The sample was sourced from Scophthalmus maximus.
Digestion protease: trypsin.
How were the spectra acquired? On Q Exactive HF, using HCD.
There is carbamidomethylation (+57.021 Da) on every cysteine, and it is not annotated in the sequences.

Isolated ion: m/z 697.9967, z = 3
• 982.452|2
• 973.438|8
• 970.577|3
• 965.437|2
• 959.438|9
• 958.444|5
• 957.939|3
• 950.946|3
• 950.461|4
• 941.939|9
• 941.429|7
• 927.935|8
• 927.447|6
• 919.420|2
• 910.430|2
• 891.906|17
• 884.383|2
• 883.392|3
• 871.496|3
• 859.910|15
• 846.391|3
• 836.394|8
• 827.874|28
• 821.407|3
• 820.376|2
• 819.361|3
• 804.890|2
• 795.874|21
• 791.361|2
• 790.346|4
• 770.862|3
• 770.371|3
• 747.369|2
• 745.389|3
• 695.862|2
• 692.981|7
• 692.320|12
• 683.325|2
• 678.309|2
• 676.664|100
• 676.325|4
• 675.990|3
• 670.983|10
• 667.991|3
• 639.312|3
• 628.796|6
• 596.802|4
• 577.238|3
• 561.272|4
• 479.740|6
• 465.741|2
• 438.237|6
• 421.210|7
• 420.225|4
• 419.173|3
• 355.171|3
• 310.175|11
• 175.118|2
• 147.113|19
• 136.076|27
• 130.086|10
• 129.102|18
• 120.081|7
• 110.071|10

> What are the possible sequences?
{"RM[+15.9949]DGTVNFYRPWDQYK": "99%"}

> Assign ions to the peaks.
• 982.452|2 n/a
• 973.438|8 b15++
• 970.577|3 n/a
• 965.437|2 n/a
• 959.438|9 y15-H2O++
• 958.444|5 n/a
• 957.939|3 n/a
• 950.946|3 n/a
• 950.461|4 n/a
• 941.939|9 n/a
• 941.429|7 n/a
• 927.935|8 n/a
• 927.447|6 n/a
• 919.420|2 b8-H2O
• 910.430|2 n/a
• 891.906|17 b14++
• 884.383|2 n/a
• 883.392|3 b14-NH3++
• 871.496|3 n/a
• 859.910|15 n/a
• 846.391|3 n/a
• 836.394|8 y6
• 827.874|28 b13++
• 821.407|3 n/a
• 820.376|2 n/a
• 819.361|3 y6-NH3
• 804.890|2 n/a
• 795.874|21 n/a
• 791.361|2 n/a
• 790.346|4 b7
• 770.862|3 n/a
• 770.371|3 b12++
• 747.369|2 n/a
• 745.389|3 n/a
• 695.862|2 n/a
• 692.981|7 n/a
• 692.320|12 precursor-NH3+++
• 683.325|2 n/a
• 678.309|2 n/a
• 676.664|100 precursor-CH4SO+++
• 676.325|4 n/a
• 675.990|3 n/a
• 670.983|10 n/a
• 667.991|3 n/a
• 639.312|3 n/a
• 628.796|6 b10++
• 596.802|4 n/a
• 577.238|3 b5
• 561.272|4 n/a
• 479.740|6 n/a
• 465.741|2 n/a
• 438.237|6 y3
• 421.210|7 y3-NH3
• 420.225|4 y3-H2O
• 419.173|3 b3
• 355.171|3 b3-CH4SO
• 310.175|11 y2
• 175.118|2 n/a
• 147.113|19 y1
• 136.076|27 Imm-Y
• 130.086|10 y1-NH3
• 129.102|18 y1-H2O
• 120.081|7 Imm-F
• 110.071|10 n/a

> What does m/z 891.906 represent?
m/z 891.906 is due to b14++, that is, the first 14 residues (RMDGTVNFYRPWDQ), charge 2+.